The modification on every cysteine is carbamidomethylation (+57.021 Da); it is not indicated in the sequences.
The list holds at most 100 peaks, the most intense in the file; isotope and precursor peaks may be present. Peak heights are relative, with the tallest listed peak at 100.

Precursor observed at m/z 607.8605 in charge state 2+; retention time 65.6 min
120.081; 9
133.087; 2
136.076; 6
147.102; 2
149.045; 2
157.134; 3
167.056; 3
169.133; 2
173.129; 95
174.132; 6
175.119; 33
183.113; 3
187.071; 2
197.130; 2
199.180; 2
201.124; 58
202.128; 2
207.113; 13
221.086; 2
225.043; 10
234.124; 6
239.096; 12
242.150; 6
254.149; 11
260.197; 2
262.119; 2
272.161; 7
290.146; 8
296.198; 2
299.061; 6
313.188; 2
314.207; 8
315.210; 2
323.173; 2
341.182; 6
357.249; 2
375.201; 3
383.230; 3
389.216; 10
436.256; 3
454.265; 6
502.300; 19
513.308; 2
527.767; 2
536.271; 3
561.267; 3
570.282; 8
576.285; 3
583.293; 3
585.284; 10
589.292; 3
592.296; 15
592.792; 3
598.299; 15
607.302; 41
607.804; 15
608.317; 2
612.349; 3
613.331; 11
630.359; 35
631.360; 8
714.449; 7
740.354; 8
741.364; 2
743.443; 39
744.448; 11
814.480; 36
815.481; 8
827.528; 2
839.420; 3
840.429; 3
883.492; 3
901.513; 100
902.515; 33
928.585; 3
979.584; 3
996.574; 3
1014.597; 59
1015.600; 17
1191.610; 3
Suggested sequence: SLLSAIQIVDR
Confidence: 99%
Modified residues: none | Elemental formula: C53H95N15O17 | Theoretical neutral mass: 1213.7030 Da | Precursor mass error: +2.8 ppm | Cleavages seen: 9 of 10 | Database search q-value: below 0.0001 | Source protein: Hda lid domain-containing protein (BAB1_0733, Q2YN57) | Protein's organism: Brucella abortus | Stretches of unproven order: S1-L2
Explained peaks: 175.119 -> y1 | 290.146 -> y2 | 389.216 -> y3 | 502.300 -> y4 | 630.359 -> y5 | 743.443 -> y6 | 814.480 -> y7 | 901.513 -> y8 | 1014.597 -> y9 | 201.124 -> b2 | 314.207 -> b3 | 612.349 -> y5-H2O | 613.331 -> y5-NH3 | 183.113 -> b2-H2O | 296.198 -> b3-H2O | 383.230 -> b4-H2O | 454.265 -> b5-H2O | 173.129 -> a2 | 242.150 -> internal IQ | 254.149 -> internal LSA-H2O | 272.161 -> internal LSA | 313.188 -> internal AIQ | 174.132 -> a2 iso1 | 202.128 -> b2 iso1 | 315.210 -> b3 iso1 | 631.360 -> y5 iso1 | 744.448 -> y6 iso1 | 815.481 -> y7 iso1 | 902.515 -> y8 iso1 | 1015.600 -> y9 iso1

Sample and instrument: The sample analysed here came from Brucella abortus. The sample: strain: 104-M; material: cells. enzyme=trypsin. Analysis was carried out on Q Exactive.